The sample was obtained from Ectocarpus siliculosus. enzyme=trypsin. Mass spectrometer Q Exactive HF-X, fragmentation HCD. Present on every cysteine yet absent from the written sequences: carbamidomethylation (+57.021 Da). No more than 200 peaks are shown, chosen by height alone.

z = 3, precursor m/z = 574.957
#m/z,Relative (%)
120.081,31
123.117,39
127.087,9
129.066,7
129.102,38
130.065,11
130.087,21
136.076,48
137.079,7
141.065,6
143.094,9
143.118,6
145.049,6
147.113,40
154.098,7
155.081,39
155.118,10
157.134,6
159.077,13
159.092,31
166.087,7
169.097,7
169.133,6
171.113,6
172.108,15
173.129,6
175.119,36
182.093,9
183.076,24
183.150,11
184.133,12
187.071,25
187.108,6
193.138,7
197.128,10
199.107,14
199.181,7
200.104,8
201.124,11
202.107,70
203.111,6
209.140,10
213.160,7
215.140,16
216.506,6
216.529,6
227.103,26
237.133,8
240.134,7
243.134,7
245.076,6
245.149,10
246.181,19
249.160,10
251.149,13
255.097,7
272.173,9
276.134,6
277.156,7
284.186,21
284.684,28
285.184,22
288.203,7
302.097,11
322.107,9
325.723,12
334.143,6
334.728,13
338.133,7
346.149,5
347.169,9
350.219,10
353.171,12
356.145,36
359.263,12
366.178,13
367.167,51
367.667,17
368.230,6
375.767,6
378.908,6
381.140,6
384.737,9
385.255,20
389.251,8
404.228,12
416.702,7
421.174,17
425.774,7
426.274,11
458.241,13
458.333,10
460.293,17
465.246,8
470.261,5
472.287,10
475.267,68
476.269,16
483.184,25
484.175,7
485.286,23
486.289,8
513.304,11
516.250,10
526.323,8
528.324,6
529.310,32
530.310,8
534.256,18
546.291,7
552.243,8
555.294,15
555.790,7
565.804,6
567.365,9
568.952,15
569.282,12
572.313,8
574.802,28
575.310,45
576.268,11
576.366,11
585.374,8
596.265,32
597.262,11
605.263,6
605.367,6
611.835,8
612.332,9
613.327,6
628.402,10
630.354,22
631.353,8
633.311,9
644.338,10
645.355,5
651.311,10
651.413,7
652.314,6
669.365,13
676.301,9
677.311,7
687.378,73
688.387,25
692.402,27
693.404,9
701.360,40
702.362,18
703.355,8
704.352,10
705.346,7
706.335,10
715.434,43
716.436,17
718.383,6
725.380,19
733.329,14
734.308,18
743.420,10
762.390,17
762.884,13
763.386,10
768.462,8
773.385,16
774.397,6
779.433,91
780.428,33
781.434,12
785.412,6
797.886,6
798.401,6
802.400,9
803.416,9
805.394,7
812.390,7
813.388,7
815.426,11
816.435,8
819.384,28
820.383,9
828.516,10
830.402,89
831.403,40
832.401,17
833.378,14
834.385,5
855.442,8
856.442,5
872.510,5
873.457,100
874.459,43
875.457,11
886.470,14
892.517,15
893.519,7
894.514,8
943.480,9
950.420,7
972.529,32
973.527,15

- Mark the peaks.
  159.092 [immonium W] | 172.108 [a2] | 175.119 [y1] | 182.093 [b2-H2O] | 183.076 [b2-NH3] | 200.104 [b2] | 288.203 [y2] | 302.097 [int GED] | 350.219 [int LHV] | 366.178 [int DLH] | 367.167 [b7-H2O^2+] | 367.667 [b7-H2O^2+ 13C] | 368.230 [y3-NH3] | 385.255 [y3] | 416.702 [b8-H2O^2+] | 465.246 [int DLHV] | 472.287 [y4] | 483.184 [b5-H2O] | 529.310 [y5] | 530.310 [y5 13C] | 546.291 [y10-H2O^2+] | 555.294 [y10^2+] | 568.952 [precursor-H2O^3+] | 569.282 [precursor-H2O^3+ 13C] | 596.265 [b6-H2O] | 611.835 [y11^2+] | 612.332 [y11^2+ 13C] | 613.327 [y6-NH3] | 630.354 [y6] | 631.353 [y6 13C] | 669.365 [y7-H2O] | 687.378 [y7] | 688.387 [y7 13C] | 733.329 [b7-H2O] | 734.308 [b7-NH3] | 762.390 [y14^2+] | 833.378 [b8-NH3] | 834.385 [b8-NH3 13C] | 855.442 [y8-H2O] | 856.442 [y8-H2O 13C] | 873.457 [y8] | 874.459 [y8 13C] | 875.457 [y8 13C2] | 972.529 [y9] | 973.527 [y9 13C]

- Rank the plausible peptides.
  QAGEDLHVWGTGSPLR, 99%
Looks chimeric with: KQFAPEEISSM(ox)VLVK (3+), giving 147.113 [y1] | 246.181 [y2] | 359.263 [y3] | 404.228 [b3] | 458.333 [y4] | 475.267 [b4] | 605.367 [y5] | 692.402 [y6] | 701.360 [b6] | 779.433 [y7] | 830.402 [b7] | 892.517 [y8]